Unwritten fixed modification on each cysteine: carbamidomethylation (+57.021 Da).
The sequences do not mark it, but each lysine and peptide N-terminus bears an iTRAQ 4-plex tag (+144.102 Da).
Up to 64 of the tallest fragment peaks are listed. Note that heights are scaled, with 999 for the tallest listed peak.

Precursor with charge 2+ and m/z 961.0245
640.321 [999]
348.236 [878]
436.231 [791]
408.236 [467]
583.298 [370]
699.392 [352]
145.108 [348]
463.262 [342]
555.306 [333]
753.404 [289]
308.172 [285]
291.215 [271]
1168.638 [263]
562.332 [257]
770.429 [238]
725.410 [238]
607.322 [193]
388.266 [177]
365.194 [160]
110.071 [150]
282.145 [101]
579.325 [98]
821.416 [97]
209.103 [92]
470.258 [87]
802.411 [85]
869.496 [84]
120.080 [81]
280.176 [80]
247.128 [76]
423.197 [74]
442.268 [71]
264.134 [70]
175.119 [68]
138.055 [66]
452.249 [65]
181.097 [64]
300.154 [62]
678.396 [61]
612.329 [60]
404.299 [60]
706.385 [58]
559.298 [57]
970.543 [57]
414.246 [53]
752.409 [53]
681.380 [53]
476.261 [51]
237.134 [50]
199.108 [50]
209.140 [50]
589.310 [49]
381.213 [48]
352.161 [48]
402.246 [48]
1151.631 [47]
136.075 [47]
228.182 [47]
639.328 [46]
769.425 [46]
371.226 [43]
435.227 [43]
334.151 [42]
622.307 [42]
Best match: YGAFGLPTTVAHVDGK, probability 99%
Modifications: only the fixed ones | Chemical formula: C83[13C]6H137N21[15N]2O24 | Precursor mass error: -0.2 ppm | Explained intensity: 83% | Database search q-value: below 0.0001 | Protein match: Glutathione S-transferase kappa 1 (Gstk1, Q9DCM2) | Protein positions: 178-193 | Neutral mass: 1920.034 Da
Peak identities: 110.071 -> Imm-H, 120.080 -> Imm-F, 136.075 -> Imm-Y, 145.108 -> intact tag, 181.097 -> int PT-H2O, 199.108 -> int PT, 209.103 -> int AH, 209.140 -> int HV-CO, 237.134 -> int HV, 280.176 -> a1, 282.145 -> int PTT-H2O, 291.215 -> y1, 300.154 -> int PTT, 308.172 -> b1, 348.236 -> y2, 352.161 -> int HVD, 365.194 -> b2, 408.236 -> a3, 423.197 -> int AHVD, 436.231 -> b3, 463.262 -> y3, 470.258 -> int PTTVA, 555.306 -> a4, 562.332 -> y4, 583.298 -> b4, 607.322 -> int PTTVAH, 612.329 -> a5, 622.307 -> b5-H2O, 640.321 -> b5, 681.380 -> y5-H2O, 699.392 -> y5, 725.410 -> a6, 753.404 -> b6, 770.429 -> y6, 869.496 -> y7, 970.543 -> y8, 1151.631 -> b10, 1168.638 -> y10

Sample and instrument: Sample species: Mus musculus. Sample details: material: sperm; itraq mix: Cmtm4 knockout and wild type. Digestion: trypsin. Tandem mass spectra were obtained on Q Exactive.